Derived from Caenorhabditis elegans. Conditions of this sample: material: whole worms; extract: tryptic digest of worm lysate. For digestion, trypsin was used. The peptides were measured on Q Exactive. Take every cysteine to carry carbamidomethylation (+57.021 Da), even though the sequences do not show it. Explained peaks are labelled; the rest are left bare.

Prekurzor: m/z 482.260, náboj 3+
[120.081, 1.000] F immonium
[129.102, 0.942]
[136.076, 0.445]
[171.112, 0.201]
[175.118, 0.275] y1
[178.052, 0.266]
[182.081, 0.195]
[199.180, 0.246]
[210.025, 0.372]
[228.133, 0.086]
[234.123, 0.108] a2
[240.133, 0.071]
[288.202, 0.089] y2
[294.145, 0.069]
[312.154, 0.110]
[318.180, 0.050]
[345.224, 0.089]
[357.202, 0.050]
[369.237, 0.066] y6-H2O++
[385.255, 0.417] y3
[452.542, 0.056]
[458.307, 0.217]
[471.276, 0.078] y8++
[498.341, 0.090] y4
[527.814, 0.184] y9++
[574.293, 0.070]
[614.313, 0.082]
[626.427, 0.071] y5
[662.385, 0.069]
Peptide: NFELADEKIPLR
Estimated confidence: 0.50
Close rivals: GRTFNQDQLPIR (0.40)
Precursor neutral mass: 1443.758 Da